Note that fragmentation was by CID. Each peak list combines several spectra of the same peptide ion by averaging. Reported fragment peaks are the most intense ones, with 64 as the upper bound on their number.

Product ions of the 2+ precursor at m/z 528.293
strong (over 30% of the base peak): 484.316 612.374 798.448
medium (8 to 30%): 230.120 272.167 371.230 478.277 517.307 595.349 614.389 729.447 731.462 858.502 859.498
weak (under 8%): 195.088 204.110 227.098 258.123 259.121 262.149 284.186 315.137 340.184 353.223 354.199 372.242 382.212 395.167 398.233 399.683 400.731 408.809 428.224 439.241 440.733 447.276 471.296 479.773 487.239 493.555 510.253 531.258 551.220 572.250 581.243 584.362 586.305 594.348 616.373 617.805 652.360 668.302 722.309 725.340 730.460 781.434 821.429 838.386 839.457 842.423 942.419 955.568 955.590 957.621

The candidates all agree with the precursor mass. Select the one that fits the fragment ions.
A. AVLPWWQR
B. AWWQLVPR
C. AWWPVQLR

Best fit: B
How many b and y ions does each candidate match? 1 for A, 7 for B and 3 for C.

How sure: secure, 99%
Peaks accounted for: a2 = 230.12, b2 = 258.12, y2 = 272.17, internal-WQ = 315.14, y3-H2O = 353.22, y3 = 371.23, internal-WQL = 428.22, y4 = 484.32, b4 = 572.25, y5-NH3 = 595.35, y5 = 612.37, b5-NH3 = 668.30, y6-NH3 = 781.43, y6 = 798.45